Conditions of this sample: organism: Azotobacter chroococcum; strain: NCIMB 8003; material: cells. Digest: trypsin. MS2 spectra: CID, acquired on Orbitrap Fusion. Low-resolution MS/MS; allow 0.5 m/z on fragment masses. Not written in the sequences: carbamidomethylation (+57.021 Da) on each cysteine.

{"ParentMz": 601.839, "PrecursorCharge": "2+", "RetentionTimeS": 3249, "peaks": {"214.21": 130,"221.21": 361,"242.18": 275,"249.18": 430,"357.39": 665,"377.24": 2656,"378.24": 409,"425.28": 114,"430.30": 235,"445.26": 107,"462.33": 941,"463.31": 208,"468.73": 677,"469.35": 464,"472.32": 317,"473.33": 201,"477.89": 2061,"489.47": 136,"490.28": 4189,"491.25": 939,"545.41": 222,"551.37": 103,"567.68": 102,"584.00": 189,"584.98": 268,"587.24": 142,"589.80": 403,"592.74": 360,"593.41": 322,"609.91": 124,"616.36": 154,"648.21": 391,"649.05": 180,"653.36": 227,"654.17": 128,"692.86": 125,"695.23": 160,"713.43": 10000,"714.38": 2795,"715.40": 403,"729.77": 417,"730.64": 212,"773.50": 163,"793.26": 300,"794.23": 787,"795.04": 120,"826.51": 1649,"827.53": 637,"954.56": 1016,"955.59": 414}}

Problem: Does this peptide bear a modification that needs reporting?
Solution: The answer is no.

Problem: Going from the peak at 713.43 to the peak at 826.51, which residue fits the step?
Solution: The two peaks differ by 113.08; this matches leucine or isoleucine (L/I), residue mass 113.08.

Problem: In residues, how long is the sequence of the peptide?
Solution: A total of 11 residues.

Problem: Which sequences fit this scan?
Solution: TFQIPADGVVR
Reliability: secure, 99%
Other contenders: -

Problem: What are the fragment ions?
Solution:
ion	m/z
a(2)	221.21
b(2)	249.18
y(7)^2	357.39
b(3)	377.24
b(3) M+1	378.24
y(4)	430.30
a(4)	462.33
b(4)-H2O	472.32
y(9)^2	477.89
b(4)	490.28
b(4) M+1	491.25
y(5)	545.41
y(7)	713.43
y(7) M+1	714.38
y(8)	826.51
y(8) M+1	827.53
y(9)	954.56
y(9) M+1	955.59

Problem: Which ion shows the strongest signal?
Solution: m/z 713.43 is y(7): the last 7 residues (PADGVVR), charge 1+.

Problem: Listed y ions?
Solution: y4, y5, y7, y8 and y9.